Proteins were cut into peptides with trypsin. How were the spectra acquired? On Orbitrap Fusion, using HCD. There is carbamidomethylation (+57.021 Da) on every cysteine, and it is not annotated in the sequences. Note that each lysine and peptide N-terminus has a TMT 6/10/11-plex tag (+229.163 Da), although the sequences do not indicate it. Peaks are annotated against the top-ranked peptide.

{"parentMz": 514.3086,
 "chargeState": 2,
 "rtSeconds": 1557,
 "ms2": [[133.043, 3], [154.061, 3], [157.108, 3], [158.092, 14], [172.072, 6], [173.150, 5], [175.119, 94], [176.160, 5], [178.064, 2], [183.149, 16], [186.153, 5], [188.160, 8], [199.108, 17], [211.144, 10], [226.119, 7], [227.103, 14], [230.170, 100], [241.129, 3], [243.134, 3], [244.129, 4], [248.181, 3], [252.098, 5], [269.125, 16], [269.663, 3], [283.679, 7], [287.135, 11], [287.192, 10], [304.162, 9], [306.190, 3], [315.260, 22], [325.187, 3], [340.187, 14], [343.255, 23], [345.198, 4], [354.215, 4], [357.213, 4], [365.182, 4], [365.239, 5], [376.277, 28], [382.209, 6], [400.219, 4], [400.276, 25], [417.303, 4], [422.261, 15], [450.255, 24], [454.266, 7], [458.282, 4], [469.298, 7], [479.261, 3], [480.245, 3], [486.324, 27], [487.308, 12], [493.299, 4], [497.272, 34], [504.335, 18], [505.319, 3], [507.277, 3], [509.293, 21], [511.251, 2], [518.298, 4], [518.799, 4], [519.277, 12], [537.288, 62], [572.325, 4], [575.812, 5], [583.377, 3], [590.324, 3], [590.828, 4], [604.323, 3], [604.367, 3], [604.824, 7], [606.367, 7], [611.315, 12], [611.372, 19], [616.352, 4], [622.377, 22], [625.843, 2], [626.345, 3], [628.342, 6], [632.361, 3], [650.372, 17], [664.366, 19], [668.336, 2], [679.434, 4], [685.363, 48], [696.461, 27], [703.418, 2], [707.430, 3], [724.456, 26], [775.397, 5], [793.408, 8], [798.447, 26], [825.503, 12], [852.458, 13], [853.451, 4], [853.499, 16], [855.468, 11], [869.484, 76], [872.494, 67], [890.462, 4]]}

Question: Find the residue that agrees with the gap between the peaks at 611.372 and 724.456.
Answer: The peaks are 113.084 apart, matching leucine or isoleucine (L/I) with residue mass 113.084.

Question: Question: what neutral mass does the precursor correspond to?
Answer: 1026.603 Da, obtained as 2 × (m/z − 1.00728).

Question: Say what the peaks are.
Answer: 175.119 y1, 304.162 y2, 628.342 y5, 685.363 y6, 343.255 b1, 400.276 b2, 611.372 b4, 724.456 b5, 853.499 b6, 157.108 y1-H2O, 158.092 y1-NH3, 287.135 y2-NH3, 400.219 y3-NH3, 497.272 y4-NH3, 611.315 y5-NH3, 668.336 y6-NH3, 707.430 b5-NH3, 315.260 a1, 486.324 a3, 583.377 a4, 696.461 a5, 825.503 a6, 269.125 int GNP, 325.187 int NPL, 340.187 int PLE, 382.209 int GNPL, 230.170 intact tag

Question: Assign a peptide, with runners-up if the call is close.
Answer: IGNPLER (prob. 0.95)

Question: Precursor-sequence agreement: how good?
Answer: The computed m/z is 514.3085; the error is therefore +0.2 ppm.

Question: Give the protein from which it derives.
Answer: Cytosolic 10-formyltetrahydrofolate dehydrogenase (Aldh1l1, P28037), residues 736 to 742; the same sequence is also encoded elsewhere (other genes: 1).

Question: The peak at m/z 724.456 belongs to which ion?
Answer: At m/z 724.456 the ion is b5, which denotes the first 5 residues (IGNPL), charge 1+.